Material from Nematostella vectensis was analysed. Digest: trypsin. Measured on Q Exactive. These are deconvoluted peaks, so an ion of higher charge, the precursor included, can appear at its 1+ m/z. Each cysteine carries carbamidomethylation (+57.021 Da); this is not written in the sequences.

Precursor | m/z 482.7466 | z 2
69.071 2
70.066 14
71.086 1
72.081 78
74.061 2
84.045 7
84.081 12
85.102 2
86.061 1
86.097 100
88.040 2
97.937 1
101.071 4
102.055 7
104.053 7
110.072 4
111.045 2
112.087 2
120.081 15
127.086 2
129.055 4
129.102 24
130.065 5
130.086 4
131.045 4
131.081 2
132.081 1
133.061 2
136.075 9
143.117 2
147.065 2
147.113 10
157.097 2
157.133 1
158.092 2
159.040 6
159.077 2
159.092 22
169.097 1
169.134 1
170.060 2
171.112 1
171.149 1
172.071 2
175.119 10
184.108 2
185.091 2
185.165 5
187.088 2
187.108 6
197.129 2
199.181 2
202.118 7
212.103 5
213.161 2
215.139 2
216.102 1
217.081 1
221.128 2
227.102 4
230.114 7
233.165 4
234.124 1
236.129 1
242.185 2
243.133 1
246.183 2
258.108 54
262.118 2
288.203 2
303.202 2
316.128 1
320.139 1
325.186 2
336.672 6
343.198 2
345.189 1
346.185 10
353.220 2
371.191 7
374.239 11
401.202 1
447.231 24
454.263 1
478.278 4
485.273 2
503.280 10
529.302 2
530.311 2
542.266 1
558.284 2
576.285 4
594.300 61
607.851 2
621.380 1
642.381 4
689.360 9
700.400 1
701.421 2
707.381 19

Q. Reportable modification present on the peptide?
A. Yes; carbamylation on the N-terminus.

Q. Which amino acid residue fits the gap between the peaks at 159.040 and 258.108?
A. For a gap of 99.068, the match is valine (V), with residue mass 99.068.

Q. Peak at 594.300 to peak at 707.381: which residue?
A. With a residue mass of 113.084, leucine or isoleucine (L/I) matches the gap of 113.081.

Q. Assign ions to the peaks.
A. y1 = 175.12; y3 = 346.19; y4 = 447.23; y5 = 594.30; y6 = 707.38; b1 = 159.04; b2 = 258.11; b3 = 371.19; y1-NH3 = 158.09; y5-H2O = 576.29; y6-H2O²⁺ = 345.19; a1 = 131.05; a2 = 230.11; a3 = 343.20; TG-CO internal = 131.08; TG internal = 159.08; GN internal = 172.07; VI-CO internal = 185.17; VI internal = 213.16; Imm-V = 72.08; Imm-T = 74.06; Imm-L/I = 86.10; Imm-D = 88.04; Imm-R-NH3 = 112.09; Imm-F = 120.08

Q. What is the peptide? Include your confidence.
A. {"(+43.01)-DVIFTGNR": "probable"}

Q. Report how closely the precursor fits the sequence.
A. Against the calculated m/z of 482.7460, the error is +1.3 ppm.

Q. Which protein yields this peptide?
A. Uncharacterized protein (NEMVEDRAFT_v1g247592, A7SV43), residues 1073 to 1080; number of other genes with the same peptide: 1.